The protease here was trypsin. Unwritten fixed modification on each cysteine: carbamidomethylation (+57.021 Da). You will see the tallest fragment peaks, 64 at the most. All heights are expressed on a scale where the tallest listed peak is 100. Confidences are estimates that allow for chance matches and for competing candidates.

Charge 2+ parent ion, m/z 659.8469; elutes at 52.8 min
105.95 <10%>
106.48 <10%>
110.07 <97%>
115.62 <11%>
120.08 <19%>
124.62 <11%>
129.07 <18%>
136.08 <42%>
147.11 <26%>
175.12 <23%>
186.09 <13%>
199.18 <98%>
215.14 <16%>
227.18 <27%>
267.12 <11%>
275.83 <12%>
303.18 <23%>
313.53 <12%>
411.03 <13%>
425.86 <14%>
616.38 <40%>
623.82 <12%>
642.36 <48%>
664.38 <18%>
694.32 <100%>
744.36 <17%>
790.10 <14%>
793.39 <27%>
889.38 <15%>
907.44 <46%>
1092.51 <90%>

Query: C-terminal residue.
Arginine (R).

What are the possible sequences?
LLGQNVNNYGAR, 0.99

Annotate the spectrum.
* 129.07 = int(GA)
* 136.08 = imm Y
* 175.12 = y1
* 186.09 = int(GQ)
* 199.18 = a2
* 227.18 = b2
* 303.18 = y3
* 694.32 = y6
* 793.39 = y7
* 907.44 = y8
* 1092.51 = y10